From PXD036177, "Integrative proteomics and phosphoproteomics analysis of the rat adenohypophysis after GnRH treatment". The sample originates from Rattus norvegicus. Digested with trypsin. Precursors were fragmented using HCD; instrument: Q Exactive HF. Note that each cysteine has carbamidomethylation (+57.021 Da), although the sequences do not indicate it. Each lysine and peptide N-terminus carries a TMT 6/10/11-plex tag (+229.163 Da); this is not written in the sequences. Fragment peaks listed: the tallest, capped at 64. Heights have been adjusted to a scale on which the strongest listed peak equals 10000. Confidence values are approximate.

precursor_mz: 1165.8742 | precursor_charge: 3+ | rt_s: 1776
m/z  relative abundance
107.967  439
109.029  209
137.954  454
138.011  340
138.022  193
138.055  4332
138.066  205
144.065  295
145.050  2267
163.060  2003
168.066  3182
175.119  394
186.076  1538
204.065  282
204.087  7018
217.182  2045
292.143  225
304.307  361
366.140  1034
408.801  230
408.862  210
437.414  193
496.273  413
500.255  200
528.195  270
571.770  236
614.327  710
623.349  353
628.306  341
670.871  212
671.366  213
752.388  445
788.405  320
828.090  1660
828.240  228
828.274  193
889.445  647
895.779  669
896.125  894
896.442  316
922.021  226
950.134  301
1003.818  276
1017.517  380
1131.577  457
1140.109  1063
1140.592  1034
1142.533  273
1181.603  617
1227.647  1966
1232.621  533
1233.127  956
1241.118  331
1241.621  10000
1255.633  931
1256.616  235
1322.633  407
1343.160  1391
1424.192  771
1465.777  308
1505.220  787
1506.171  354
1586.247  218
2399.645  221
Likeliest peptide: HEN[Glycan:HexNAc2Hex5]NTNLPIQHEFSLTR
ID confidence: 90%
Calculated monoisotopic mass: 3494.5886 Da; Mass error: +3.5 ppm; Measured neutral mass: 3494.601 Da; Residues the ladder does not order: H1-E2, N3-N6, P8-I9, F13-T16
Ions assigned: 175.119 y1 | 623.349 y5 | 752.388 y6 | 889.445 y7 | 1017.517 y8 | 1227.647 y10 | 614.327 y10^2 | 670.871 y11^2 | 496.273 b2 | 500.255 y8-H2O^2 | 1131.577 b8-H2O | 138.055 HexNAc fragment oxonium | 144.065 HexNAc fragment oxonium | 168.066 HexNAc-2H2O oxonium | 186.076 HexNAc-H2O oxonium | 204.087 HexNAc oxonium | 366.140 HexHexNAc oxonium | 528.195 Hex2HexNAc oxonium | 828.090 Y1^3 | 895.779 Y2^3 | 1003.818 Y4^3 | 1140.109 Y0^2 | 1241.621 Y1^2 | 1343.160 Y2^2 | 1424.192 Y3^2 | 1505.220 Y4^2 | 1586.247 Y5^2